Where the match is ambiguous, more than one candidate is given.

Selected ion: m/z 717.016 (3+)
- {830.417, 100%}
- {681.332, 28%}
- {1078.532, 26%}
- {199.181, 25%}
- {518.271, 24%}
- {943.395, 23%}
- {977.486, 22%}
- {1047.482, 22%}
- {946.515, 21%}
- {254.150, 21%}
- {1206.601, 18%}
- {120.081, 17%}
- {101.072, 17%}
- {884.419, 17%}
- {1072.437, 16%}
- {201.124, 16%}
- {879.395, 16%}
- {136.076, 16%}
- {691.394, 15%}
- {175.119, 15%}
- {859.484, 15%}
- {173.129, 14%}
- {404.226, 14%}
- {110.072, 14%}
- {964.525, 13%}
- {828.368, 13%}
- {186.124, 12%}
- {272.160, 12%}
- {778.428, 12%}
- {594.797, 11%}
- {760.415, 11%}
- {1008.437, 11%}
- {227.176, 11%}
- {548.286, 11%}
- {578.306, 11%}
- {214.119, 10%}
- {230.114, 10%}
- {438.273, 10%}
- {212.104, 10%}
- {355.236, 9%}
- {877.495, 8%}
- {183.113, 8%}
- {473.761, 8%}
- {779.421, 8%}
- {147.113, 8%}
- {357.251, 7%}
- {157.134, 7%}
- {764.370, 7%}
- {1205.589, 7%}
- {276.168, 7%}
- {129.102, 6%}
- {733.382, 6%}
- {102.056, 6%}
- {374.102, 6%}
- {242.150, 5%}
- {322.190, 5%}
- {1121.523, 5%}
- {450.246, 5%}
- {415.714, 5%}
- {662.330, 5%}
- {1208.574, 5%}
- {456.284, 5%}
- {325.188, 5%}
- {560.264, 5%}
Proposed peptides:
#1 NVVHQLSVSLEDM[Oxidation]YNGATR (confident)
PTMs: oxidation on M13; Molecular formula: C90H145N27O32S; Matched intensity: 46%; Bonds covered: 15 of 18; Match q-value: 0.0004; Measured neutral mass: 2148.026 Da; Stretches of unproven order: N1-V2, V3-H4, G16-A17
Fragment matches: {"Q immonium": 101.072, "E immonium": 102.056, "H immonium": 110.072, "Y immonium": 136.076, "y1": 175.119, "a2": 186.124, "internal-GAT-18": 212.104, "b2": 214.119, "internal-GAT": 230.114, "y2": 276.168, "y4": 404.226, "b4": 450.246, "b9-18^2": 473.761, "y5": 518.271, "b5": 578.306, "y6": 681.332, "b6": 691.394, "b7-18": 760.415, "y7-64": 764.370, "b7": 778.428, "y7": 828.368, "b8-18": 859.484, "b8": 877.495, "y8-64": 879.395, "y8": 943.395, "b9-18": 946.515, "b9": 964.525, "y9-64": 1008.437, "y9": 1072.437, "y10-64": 1121.523}

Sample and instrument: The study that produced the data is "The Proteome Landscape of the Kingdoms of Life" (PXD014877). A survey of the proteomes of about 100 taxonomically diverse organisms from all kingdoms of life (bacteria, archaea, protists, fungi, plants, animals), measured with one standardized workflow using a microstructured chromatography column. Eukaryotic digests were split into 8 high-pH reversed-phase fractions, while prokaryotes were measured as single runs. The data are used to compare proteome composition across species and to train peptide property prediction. The sample: organism: Gallus gallus; fraction: high-pH fraction 7. The proteins underwent trypsin digestion. MS/MS on Q Exactive, fragmentation by HCD.